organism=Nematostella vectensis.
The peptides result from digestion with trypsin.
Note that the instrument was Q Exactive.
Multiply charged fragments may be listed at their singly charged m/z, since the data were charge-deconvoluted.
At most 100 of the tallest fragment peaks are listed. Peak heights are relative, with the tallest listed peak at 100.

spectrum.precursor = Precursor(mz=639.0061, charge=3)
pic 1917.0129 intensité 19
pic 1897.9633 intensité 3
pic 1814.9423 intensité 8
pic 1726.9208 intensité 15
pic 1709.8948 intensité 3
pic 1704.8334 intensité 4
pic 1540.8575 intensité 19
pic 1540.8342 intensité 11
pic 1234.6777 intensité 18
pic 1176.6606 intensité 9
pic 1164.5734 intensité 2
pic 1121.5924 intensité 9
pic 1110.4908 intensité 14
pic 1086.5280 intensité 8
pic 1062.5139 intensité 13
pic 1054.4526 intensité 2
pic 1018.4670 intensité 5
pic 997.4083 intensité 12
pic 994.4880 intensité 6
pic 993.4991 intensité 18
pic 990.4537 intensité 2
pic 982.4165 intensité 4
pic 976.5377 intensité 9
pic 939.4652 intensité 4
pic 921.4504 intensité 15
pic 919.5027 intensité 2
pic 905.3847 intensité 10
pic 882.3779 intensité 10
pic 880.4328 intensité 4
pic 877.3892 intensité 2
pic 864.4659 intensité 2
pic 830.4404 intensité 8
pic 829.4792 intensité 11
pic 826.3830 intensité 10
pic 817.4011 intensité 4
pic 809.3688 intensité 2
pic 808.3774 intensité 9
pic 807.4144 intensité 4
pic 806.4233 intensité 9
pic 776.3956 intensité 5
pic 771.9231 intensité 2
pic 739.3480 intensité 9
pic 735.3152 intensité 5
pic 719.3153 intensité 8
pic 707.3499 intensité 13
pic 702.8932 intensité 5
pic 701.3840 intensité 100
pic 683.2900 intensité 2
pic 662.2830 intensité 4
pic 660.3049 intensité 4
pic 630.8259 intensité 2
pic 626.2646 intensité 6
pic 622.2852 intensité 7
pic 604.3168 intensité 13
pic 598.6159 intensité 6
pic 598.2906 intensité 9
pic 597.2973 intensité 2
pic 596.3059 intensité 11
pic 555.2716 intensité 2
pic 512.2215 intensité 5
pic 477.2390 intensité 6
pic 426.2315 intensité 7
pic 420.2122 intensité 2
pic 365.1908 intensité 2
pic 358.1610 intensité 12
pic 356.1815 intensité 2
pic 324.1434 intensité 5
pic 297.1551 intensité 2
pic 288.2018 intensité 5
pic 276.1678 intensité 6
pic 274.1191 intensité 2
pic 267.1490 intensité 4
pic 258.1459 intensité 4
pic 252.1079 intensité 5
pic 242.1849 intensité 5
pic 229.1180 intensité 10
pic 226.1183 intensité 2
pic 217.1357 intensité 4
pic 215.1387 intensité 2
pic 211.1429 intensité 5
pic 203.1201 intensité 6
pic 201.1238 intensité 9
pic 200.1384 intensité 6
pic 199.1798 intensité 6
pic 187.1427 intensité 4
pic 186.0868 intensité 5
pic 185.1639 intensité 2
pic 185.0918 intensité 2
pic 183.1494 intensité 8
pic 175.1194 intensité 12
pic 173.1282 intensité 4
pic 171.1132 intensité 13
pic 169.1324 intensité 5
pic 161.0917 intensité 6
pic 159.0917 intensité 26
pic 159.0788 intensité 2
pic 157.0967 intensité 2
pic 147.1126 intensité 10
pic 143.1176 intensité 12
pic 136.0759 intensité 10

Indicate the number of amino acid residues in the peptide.
Number of residues: 16.

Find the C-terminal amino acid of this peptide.
K = lysine.

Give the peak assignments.
y1 (147.1126) | y6 (701.3840) | y7 (829.4792) | y8 (976.5377) | y10 (1176.6606) | y13 (1540.8575) | y14 (1726.9208) | b4 (512.2215) | b5 (626.2646) | b6 (739.3480) | b7 (826.3830) | b8 (939.4652) | b9 (1086.5280) | y2-H2O (258.1459) | y14-NH3 (1709.8948) | b7-H2O (808.3774) | b8-H2O (921.4504) | a2 (161.0917) | internal-HNI (365.1908) | internal-PSLQ (426.2315) | internal-PSLQE (555.2716) | imm(W) (159.0917)

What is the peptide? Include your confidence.
TSWHNISIFKPSLQEK
Match probability: 0.99

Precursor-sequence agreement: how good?
Theoretical m/z = 639.0073, thus error = -1.8 ppm.

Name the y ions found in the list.
y1, y6, y7, y8, y10, y13 and y14.

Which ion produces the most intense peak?
m/z 701.3840 is due to y6, that is, the last 6 residues (PSLQEK), charge 1+.

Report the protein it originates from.
Single-stranded DNA-binding protein, mitochondrial (NEMVEDRAFT_v1g211253, A7SEZ5), residues 90 to 105.